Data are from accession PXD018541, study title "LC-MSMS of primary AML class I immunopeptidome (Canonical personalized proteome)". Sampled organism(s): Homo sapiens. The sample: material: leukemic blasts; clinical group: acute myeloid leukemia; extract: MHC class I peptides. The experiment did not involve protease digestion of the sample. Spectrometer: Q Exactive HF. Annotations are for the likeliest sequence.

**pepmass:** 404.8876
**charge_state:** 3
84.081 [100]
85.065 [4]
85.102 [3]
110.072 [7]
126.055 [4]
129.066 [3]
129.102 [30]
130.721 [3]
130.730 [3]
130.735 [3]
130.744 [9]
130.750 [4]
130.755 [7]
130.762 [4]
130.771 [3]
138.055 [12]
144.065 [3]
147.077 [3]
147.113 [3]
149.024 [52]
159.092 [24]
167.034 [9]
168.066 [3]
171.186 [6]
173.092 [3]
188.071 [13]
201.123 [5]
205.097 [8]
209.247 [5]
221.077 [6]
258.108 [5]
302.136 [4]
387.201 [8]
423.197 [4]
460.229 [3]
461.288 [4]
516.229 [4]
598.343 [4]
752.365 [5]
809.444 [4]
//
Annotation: y1 = 205.10; y3 = 461.29; y4 = 598.34; y6 = 809.44; b7 = 752.37; imm(K-NH3) = 84.08; imm(H) = 110.07; imm(W) = 159.09
What it could be: {"KSSTPNHKKW": "90%"}
Molecular formula: C54H85N17O15
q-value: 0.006
Protein's organism: Homo sapiens
Neutral mass: 1211.641 Da